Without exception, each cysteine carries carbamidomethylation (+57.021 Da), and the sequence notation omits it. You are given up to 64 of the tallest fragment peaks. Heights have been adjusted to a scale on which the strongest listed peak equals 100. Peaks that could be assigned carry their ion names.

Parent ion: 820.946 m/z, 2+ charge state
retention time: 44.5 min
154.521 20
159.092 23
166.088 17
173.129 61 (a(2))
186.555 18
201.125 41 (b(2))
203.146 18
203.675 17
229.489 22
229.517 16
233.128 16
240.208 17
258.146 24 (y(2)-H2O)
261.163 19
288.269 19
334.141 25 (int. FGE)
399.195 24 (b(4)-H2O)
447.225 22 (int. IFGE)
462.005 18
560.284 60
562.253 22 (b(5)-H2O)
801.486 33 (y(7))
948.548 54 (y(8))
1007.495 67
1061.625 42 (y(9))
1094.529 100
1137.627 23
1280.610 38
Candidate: SLDTYIFGELILEK (90%)
Modifications: none; Elemental formula: C77H121N15O24; Calculated mass: 1639.8709 Da; Backbone bonds with an ion: 4 of 13; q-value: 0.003; Order not fixed by the main ion series: S1-L2, D3-Y5, G8-K14

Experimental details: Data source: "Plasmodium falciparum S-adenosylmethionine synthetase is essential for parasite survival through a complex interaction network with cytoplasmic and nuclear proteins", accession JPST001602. enzyme=trypsin. Fragmentation = HCD.